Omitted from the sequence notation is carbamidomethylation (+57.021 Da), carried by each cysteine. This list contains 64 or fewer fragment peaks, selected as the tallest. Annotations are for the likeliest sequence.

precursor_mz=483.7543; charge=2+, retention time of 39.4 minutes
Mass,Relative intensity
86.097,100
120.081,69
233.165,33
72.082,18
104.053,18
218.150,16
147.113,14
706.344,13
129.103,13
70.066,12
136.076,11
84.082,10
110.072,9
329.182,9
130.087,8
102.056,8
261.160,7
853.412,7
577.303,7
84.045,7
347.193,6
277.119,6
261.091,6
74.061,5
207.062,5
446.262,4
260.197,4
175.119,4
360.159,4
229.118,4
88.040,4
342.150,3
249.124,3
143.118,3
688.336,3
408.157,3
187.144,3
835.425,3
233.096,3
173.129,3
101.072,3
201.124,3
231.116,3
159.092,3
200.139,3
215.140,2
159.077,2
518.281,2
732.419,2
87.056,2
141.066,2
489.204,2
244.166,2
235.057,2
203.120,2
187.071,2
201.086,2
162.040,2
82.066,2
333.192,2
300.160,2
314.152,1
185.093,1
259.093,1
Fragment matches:
Imm-V 72.082
Imm-E-H2O 84.045
Imm-K-NH3 84.082
Imm-L/I 86.097
Imm-E 102.056
Imm-M 104.053
Imm-F 120.081
y1-H2O 129.103
y1-NH3 130.087
y1 147.113
y2-H2O 200.139
internal EA 201.086
y2-NH3 201.124
internal MV-CO 203.120
y2 218.150
internal VE 229.118
internal MV 231.116
internal EM-CO 233.096
a2 233.165
internal FE-CO 249.124
internal EM 261.091
b2 261.160
internal FE 277.119
y3-H2O 329.182
internal EMV-H2O 342.150
y3 347.193
internal EMV 360.159
internal FEM 408.157
y4 446.262
internal EMVE 489.204
y5 577.303
y6-H2O 688.336
y6 706.344
y7 853.412
Leading candidate: LFEMVEAK - secure, 99%
Modifications: none | Theoretical neutral mass: 965.4892 Da | Share of listed intensity explained: 80% | Cleavages seen: 7 of 7 | Order taken from the database: none

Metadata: The proteins were cleaved with trypsin. MS2 fragmentation method: HCD.